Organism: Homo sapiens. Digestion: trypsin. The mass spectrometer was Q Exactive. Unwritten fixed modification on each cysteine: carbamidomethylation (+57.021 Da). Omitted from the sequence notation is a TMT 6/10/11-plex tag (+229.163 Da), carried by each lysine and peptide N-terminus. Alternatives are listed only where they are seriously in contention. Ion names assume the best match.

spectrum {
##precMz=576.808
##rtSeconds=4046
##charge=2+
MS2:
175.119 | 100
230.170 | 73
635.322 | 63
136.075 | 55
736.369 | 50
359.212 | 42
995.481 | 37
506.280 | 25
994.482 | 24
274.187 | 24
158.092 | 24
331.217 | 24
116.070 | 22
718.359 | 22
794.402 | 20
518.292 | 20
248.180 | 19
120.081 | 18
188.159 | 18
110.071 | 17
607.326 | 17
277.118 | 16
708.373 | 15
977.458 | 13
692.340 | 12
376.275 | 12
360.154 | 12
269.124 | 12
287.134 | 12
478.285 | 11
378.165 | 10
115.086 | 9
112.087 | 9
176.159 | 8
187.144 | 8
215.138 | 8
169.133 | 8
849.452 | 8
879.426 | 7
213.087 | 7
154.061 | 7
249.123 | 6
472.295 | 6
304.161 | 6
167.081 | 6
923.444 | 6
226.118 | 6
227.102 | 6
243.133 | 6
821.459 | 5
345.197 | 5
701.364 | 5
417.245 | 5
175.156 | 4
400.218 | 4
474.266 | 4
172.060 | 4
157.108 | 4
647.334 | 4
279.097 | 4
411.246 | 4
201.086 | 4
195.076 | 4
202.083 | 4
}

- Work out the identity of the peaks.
  m/z 112.087: immonium R-17
m/z 120.081: immonium F
m/z 157.108: y1-18
m/z 158.092: y1-17
m/z 175.119: y1
m/z 187.144: int TI-28
m/z 215.138: int TI
m/z 230.170: tag ion
m/z 243.133: int IE
m/z 249.123: int FE-28
m/z 277.118: int FE
m/z 287.134: y2-17
m/z 304.161: y2
m/z 331.217: a1
m/z 359.212: b1
m/z 360.154: int FET-18
m/z 378.165: int FET
m/z 400.218: y3-17
m/z 417.245: y3
m/z 478.285: a2
m/z 506.280: b2
m/z 518.292: y4
m/z 607.326: a3
m/z 635.322: b3
m/z 647.334: y5
m/z 708.373: a4
m/z 718.359: b4-18
m/z 736.369: b4
m/z 794.402: y6
m/z 821.459: a5
m/z 849.452: b5

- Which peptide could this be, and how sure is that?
  EFETIER (0.99)

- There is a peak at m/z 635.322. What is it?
  You are looking at b3 at m/z 635.322, which corresponds to the first 3 residues (EFE), charge 1+.

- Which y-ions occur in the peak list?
  y1, y2, y3, y4, y5 and y6.

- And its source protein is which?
  Cleavage and polyadenylation specificity factor subunit 1 (CPSF1, Q10570), residues 1056 to 1062; number of other genes with the same peptide: 1.